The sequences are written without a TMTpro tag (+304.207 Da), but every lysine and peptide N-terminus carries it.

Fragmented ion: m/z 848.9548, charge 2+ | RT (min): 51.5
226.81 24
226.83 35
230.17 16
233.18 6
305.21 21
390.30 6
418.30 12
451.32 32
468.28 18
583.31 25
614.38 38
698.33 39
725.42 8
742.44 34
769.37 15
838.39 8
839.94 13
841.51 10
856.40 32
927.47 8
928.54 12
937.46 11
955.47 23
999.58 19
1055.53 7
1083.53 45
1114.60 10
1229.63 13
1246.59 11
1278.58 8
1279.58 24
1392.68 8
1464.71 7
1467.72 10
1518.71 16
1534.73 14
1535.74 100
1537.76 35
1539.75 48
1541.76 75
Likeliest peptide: YDDASVQYK
Conf.: 99%
Other possibilities: none found
Elemental formula: C64[13C]14H119N13[15N]4O24; Precursor mass error: -0.9 ppm; Share of listed intensity explained: 49%; Backbone bonds with an ion: 8 of 8; From protein: Adventurous gliding motility protein U (agmU, Q6MMZ1); Position in protein: 449-457; Observed mass: 1695.895 Da
Peak assignments: intact tag 305.21 | y1 451.32 | b1 468.28 | b2 583.31 | y2 614.38 | b3 698.33 | y3-NH3 725.42 | y3 742.44 | b4 769.37 | b5-H2O 838.39 | y4 841.51 | b5 856.40 | a6 927.47 | y5 928.54 | b6-H2O 937.46 | b6 955.47 | y6 999.58 | a7 1055.53 | b7 1083.53 | y7 1114.60 | y8 1229.63 | b8 1246.59

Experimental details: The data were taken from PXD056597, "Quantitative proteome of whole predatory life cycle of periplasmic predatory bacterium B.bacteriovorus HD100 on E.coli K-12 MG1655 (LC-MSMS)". Sample source (organism): Bdellovibrio bacteriovorus HD100. Conditions of this sample: strain: HD100 and K-12 MG1655; material: cell pellet; genotype: wild type; medium: Ca/HEPES buffer. The digesting enzyme was trypsin. The spectra were recorded on Orbitrap Fusion Lumos.